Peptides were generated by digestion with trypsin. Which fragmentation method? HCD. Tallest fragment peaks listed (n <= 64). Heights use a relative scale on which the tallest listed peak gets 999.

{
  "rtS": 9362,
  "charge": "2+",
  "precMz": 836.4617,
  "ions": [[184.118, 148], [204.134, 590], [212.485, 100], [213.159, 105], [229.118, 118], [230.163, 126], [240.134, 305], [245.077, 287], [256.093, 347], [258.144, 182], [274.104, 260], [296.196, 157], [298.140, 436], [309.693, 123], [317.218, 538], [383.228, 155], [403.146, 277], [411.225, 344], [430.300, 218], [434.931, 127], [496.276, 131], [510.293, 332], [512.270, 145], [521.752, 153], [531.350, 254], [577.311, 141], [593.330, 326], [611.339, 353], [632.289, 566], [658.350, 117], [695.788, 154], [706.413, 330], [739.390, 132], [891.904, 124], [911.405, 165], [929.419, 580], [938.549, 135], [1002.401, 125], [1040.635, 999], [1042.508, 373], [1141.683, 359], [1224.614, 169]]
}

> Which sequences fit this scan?
ASDEKTPAEIVTILGK 0.99

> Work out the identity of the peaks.
ion	m/z
y2	204.13
y3	317.22
y4	430.30
y5	531.35
y10	1040.64
y11	1141.68
b3	274.10
b4	403.15
b6	632.29
b9	929.42
b10	1042.51
b10(2+)	521.75
b3-H2O	256.09
b9-H2O	911.41
b12-H2O	1224.61
int(IV)	213.16
int(EK-H2O)	240.13
int(DE)	245.08
int(EK)	258.14
int(PAE)	298.14
int(PAEI)	411.23
int(PAEIV)	510.29
int(PAEIVT)	611.34

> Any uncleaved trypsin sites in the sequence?
Missed after K5; count 1.

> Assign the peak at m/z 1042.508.
The ion observed at m/z 1042.508 is b10. It represents the first 10 residues (ASDEKTPAEI), charge 1+.

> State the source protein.
NmrA-like domain-containing protein (CT1084, Q8KDG6), residues 204 to 219.